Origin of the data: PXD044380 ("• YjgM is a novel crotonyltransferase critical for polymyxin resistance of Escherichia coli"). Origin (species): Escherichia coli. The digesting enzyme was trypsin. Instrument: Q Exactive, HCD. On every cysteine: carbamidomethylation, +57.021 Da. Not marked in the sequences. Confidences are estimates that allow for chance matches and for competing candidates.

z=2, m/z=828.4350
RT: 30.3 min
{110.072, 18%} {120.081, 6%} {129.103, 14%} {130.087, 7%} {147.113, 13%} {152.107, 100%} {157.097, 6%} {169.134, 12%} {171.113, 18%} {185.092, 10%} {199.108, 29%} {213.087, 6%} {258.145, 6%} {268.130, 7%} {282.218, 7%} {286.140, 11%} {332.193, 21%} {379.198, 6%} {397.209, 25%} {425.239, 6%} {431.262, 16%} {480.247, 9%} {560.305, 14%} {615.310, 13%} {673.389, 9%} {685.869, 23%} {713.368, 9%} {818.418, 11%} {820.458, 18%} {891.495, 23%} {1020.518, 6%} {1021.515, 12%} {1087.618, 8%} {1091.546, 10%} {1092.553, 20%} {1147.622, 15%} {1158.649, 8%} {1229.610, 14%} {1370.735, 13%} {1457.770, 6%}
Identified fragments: 199.108: b_2; 891.495: y_8; 685.869: y_12 2+; 332.193: y_3; 171.113: a_2; 820.458: y_7; 431.262: y_4; 560.305: y_5; 129.103: y_1-H2O; 1370.735: y_12; 147.113: y_1; 286.140: b_3; 185.092: internal PS; 480.247: internal PDAK(cr); 673.389: y_6; 1087.618: y_9; 1158.649: y_10; 268.130: b_3-H2O; 130.087: y_1-NH3; 213.087: internal PD; 1457.770: y_13; 258.145: a_3; 157.097: internal VG; 120.081: Imm-F
What it could be:
1. TPSPDAK(cr)AFIEVGQK [99%]
Mods: crotonylation on K7
Calculated mass: 1654.8566 Da
Explained intensity: 51%
Bonds covered: 11 of 14
Measured neutral mass: 1654.855 Da